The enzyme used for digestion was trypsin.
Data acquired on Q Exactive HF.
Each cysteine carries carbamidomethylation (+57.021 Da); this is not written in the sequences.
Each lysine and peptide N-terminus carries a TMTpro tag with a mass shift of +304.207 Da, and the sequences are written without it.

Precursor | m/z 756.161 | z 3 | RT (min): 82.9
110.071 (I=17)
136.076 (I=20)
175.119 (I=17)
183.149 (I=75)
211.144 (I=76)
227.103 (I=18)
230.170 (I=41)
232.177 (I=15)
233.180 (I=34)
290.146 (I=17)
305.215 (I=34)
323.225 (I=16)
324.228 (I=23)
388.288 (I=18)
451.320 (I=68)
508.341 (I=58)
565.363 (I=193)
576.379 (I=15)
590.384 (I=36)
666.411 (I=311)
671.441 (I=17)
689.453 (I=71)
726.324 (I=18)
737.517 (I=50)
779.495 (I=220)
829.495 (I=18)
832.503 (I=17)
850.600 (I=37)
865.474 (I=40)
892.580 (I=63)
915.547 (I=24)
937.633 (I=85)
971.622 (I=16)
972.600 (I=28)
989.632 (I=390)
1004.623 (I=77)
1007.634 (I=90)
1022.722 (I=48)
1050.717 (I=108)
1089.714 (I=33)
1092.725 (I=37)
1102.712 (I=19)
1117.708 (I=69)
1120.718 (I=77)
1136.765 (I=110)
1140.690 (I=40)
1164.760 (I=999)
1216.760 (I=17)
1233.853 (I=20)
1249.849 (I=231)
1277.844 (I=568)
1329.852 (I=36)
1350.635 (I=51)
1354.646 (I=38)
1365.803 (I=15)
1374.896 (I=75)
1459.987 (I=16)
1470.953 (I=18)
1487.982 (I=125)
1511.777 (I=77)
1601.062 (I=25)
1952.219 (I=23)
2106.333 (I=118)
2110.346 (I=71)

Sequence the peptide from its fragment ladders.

Neutral precursor mass: 2265.461 Da, from m/z 756.161 at charge 3+.

y series (read from the C-terminus; start 19.018, water plus a proton):
y1 451.320: +432.302 = K(+304.21)
y2 508.341: +57.021 = G
y3 565.363: +57.022 = G
y4 666.411: +101.048 = T
y5 779.495: +113.084 = L/I
y6 892.580: +113.085 = L/I
y7 989.632: +97.052 = P
y8 1102.712: +113.080 = L/I
y9 1216.760: +114.048 = N
y10 1329.852: +113.092 = L/I
What is left from the last y ion to MH+: 936.62 = a stretch of undetermined residues

b series, N-terminal residue first, counted from a proton (1.007):
b1 737.517: +736.510 = K(+304.21) with the terminal +304.21
b2 850.600: +113.083 = L/I
b3 937.633: +87.033 = S
b4 1050.717: +113.084 = L/I
b5 1164.760: +114.043 = N
b6 1277.844: +113.084 = L/I
b7 1374.896: +97.052 = P
b8 1487.982: +113.086 = L/I
b9 1601.062: +113.080 = L/I

The spectrum is assigned to KLSLNIPIITGGK, calculated mass 2265.461 Da. The masses do not tell L from I, so that choice is not read from the ladders.

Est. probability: 99%
Ions assigned: 183.149 IP-CO internal, 211.144 IP internal, 305.215 intact tag, 324.228 IPI internal, 451.320 y_1+, 508.341 y_2+, 565.363 y_3+, 666.411 y_4+, 737.517 b_1+, 779.495 y_5+, 850.600 b_2+, 892.580 y_6+, 937.633 b_3+, 971.622 y_7-H2O+, 972.600 y_7-NH3+, 989.632 y_7+, 1022.722 a_4+, 1050.717 b_4+, 1102.712 y_8+, 1136.765 a_5+, 1164.760 b_5+, 1216.760 y_9+, 1249.849 a_6+, 1277.844 b_6+, 1329.852 y_10+, 1374.896 b_7+, 1459.987 a_8+, 1470.953 b_8-NH3+, 1487.982 b_8+, 1601.062 b_9+